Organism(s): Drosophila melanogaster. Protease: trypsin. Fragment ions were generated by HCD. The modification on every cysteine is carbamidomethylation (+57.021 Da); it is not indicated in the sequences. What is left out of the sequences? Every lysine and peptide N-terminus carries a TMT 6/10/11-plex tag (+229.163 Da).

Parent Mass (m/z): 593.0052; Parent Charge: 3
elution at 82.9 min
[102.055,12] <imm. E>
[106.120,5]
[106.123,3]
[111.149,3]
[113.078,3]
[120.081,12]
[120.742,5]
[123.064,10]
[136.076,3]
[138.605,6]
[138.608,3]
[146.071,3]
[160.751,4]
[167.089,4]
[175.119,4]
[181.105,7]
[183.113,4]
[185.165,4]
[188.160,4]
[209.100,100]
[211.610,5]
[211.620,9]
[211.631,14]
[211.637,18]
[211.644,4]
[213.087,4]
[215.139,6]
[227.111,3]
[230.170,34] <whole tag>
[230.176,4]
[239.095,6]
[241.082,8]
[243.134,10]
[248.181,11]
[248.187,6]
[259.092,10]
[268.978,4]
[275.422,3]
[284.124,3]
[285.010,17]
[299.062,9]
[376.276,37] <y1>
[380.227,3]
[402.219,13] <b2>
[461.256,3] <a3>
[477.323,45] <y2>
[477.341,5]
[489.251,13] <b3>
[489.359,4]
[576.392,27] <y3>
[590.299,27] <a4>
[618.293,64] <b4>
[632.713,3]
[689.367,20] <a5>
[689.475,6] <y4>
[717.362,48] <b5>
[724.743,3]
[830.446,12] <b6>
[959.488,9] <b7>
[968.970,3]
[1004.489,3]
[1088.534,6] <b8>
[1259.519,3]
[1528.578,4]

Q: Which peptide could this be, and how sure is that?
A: GDSEVLEEIVTK
Confidence: very strong

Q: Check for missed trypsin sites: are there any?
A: None.

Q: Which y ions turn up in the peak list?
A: y1, y2, y3 and y4.